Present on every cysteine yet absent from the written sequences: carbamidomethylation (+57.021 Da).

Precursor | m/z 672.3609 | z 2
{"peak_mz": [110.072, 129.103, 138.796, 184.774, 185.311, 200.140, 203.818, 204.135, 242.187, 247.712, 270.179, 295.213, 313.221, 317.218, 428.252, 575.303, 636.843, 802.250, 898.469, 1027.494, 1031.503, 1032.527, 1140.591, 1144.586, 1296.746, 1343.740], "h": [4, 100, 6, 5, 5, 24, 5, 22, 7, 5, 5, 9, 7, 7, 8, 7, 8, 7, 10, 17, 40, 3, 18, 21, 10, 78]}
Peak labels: {"1031.503": "y9", "200.140": "b2", "204.135": "y2", "1144.586": "y10", "1140.591": "b10", "898.469": "b8", "295.213": "b3-H2O", "428.252": "b4", "636.843": "y11++", "575.303": "y5", "313.221": "b3", "317.218": "y3", "242.187": "internal KI"}
Match: AKIDQNVEELKG (almost certain)
Modifications: none | Precursor mass error: -1.5 ppm | Source protein: Apolipoprotein A-IV (APOA4, P06727) | Measured neutral mass: 1342.707 Da

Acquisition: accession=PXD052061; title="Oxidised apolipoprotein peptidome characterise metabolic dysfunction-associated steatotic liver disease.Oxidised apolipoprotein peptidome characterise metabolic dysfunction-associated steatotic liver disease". Material from Homo sapiens was analysed. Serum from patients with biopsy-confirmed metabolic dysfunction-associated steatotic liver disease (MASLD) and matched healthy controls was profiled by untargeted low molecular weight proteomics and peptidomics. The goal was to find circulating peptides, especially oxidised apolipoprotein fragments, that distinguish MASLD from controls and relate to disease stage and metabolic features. Digestion enzyme: none used. MS used: Q Exactive.